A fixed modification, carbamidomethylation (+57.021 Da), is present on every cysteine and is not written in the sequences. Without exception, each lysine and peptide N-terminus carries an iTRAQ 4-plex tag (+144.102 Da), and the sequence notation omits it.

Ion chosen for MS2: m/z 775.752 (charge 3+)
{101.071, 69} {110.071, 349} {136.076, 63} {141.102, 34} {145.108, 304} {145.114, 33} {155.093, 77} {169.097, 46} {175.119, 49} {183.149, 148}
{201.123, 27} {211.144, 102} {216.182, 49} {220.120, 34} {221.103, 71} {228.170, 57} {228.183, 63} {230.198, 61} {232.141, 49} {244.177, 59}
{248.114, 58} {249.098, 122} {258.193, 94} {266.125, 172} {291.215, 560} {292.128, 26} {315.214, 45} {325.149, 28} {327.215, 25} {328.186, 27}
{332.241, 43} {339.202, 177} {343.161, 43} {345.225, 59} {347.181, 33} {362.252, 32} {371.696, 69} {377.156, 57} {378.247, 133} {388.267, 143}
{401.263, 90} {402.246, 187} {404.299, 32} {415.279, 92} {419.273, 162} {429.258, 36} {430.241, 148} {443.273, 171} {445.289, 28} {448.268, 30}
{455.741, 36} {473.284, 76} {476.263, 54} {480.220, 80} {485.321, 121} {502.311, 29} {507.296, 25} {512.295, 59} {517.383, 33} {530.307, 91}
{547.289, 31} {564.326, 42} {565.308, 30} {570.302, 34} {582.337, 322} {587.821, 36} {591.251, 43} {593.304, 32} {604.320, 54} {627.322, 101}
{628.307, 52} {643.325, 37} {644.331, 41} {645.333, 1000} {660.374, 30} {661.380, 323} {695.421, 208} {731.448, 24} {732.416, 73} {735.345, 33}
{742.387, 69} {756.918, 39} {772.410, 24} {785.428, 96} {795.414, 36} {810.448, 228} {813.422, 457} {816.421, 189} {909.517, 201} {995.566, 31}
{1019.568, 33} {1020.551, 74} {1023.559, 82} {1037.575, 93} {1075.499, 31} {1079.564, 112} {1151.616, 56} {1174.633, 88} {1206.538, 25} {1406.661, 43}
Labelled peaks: 291.22 -> y1 +K, 419.27 -> y2 +Q, 582.34 -> y3 +Y, 695.42 -> y4 +I, 810.45 -> y5 +D, 909.52 -> y6 +V, 1037.58 -> y7 +Q, 1174.63 -> y8 +H, 587.82 -> y8++, 756.92 -> y11++ +PLQ, 258.19 -> b1 +L, 315.21 -> b2 +G, 443.27 -> b3 +Q, 530.31 -> b4 +S, 645.33 -> b5 +D, 742.39 -> b6 +P, 813.42 -> b7 +A, 1023.56 -> b9 +PL, 1151.62 -> b10 +Q, 401.26 -> y2-H2O, 402.25 -> y2-NH3, 564.33 -> y3-H2O, 565.31 -> y3-NH3, 1019.57 -> y7-H2O, 1020.55 -> y7-NH3, 512.30 -> b4-H2O, 627.32 -> b5-H2O, 628.31 -> b5-NH3, 795.41 -> b7-H2O, 230.20 -> a1, 415.28 -> a3, 502.31 -> a4, 785.43 -> a7, 995.57 -> a9, 141.10 -> int. PA-CO, 169.10 -> int. PA, 183.15 -> int. PL-CO, 211.14 -> int. PL, 266.13 -> int. QH, 292.13 -> int. YQ, 328.19 -> int. VDI, 339.20 -> int. PLQ, 343.16 -> int. QVD, 476.26 -> int. PLQH, 480.22 -> int. HQVD, 507.30 -> int. PAPLQ, 604.32 -> int. PLQHQ, 101.07 -> imm(Q), 110.07 -> imm(H), 136.08 -> imm(Y), 145.11 -> tag ion
Call: LGQSDPAPLQHQVDIYQK (very strong, 99%)
Modifications: only the fixed ones; Molecular formula: C98[13C]6H165N27[15N]2O31; Calculated mass: 2324.2368 Da; Share of listed intensity explained: 69%; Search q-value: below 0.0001; Measured neutral mass: 2324.234 Da; Order taken from the database: P8-L9

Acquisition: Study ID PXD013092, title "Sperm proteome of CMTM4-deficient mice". Taxonomy: Mus musculus. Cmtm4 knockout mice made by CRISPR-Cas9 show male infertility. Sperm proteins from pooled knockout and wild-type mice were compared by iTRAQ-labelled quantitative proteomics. The sample: material: sperm; itraq mix: Cmtm4 knockout and wild type. Protein cleavage by trypsin. Acquisition was done on Q Exactive.